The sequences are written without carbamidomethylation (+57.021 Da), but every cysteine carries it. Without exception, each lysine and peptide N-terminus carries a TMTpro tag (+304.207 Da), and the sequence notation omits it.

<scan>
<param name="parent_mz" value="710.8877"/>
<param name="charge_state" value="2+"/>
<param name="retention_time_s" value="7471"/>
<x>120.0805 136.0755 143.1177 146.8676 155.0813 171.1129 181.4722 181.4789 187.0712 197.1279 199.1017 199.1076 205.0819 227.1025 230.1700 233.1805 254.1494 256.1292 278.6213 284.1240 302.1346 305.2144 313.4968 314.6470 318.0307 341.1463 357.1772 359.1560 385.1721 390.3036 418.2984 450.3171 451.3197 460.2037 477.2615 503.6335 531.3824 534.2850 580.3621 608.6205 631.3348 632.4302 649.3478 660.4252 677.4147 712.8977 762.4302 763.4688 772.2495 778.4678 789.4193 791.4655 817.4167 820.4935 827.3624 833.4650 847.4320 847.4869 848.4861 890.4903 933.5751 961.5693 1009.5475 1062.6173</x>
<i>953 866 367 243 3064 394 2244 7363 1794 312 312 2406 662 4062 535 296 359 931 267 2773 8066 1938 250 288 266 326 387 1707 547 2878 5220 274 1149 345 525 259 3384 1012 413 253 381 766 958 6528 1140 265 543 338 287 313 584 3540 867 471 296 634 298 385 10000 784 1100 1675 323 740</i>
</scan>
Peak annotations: 143.1177 = internal GI-CO, 155.0813 = internal GP, 171.1129 = internal GI, 187.0712 = y2-H2O, 199.1076 = internal PE-CO, 205.0819 = y2, 227.1025 = internal PE, 256.1292 = internal TGP, 284.1240 = y3-H2O, 302.1346 = y3, 305.2144 = intact tag, 341.1463 = y4-H2O, 359.1560 = y4, 385.1721 = internal TGPE, 390.3036 = a1, 418.2984 = b1, 460.2037 = y5, 531.3824 = b2, 632.4302 = a3, 660.4252 = b3, 763.4688 = a4, 791.4655 = b4, 820.4935 = a5, 848.4861 = b5, 933.5751 = a6, 961.5693 = b6, 1062.6173 = b7
Best candidate: ILEMGITGPEG (very strong, 99%)
Modified residues: only the fixed ones | Error: +0.3 ppm | Share of listed intensity explained: 71% | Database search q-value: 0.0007 | Observed mass: 1419.761 Da | Cleavage: one end was not made by the enzyme | Stretches of unproven order: E10-G11

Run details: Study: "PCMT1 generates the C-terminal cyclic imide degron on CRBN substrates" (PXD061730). The study covers Homo sapiens and Mus musculus. Sample conditions: run type: fraction series; material: hippocampus; tmt channels: wild type and Crbn knockout mice (4 each); fraction: 7. The peptides result from digestion with trypsin. Mass spectrometer Orbitrap Eclipse, fragmentation HCD.